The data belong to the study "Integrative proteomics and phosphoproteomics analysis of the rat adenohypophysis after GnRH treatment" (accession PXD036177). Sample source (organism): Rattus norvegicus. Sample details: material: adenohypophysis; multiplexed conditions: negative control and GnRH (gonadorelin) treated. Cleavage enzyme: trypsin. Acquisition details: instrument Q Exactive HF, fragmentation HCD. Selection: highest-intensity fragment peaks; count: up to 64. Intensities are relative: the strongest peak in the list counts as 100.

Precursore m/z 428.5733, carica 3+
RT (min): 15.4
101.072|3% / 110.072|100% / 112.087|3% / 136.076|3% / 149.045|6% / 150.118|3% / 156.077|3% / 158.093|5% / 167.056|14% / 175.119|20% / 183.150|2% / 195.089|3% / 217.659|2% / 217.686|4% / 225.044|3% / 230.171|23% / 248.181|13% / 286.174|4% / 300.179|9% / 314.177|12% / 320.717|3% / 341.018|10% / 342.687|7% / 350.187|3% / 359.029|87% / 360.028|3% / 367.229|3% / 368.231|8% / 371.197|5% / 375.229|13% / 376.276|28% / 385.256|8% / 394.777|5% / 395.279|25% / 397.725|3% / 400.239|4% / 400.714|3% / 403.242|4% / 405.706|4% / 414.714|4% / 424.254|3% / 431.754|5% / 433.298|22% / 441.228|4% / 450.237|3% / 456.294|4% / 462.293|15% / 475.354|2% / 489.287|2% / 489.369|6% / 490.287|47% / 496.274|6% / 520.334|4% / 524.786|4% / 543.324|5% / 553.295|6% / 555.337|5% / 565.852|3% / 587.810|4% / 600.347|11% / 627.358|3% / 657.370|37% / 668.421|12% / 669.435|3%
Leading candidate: [+229.1629]-PYHGGSAPLR
Confidence: very likely
Close rivals: none
Monoisotopic mass: 1282.6985 Da
Mass error: -0.3 ppm
Explained intensity: 49%
Annotated peaks:
110.07: H immonium
112.09: R-NH3 immonium
136.08: Y immonium
158.09: y1-NH3
175.12: y1
195.09: int. HG
230.17: cleaved tag
314.18: b3^2
342.69: b4^2
368.23: y3-NH3
371.20: b5^2
385.26: y3
405.71: b6-H2O^2
414.71: b6^2
441.23: b7-H2O^2
450.24: b7^2
456.29: y4
462.29: a2
490.29: b2
543.32: y5
600.35: y6
657.37: y7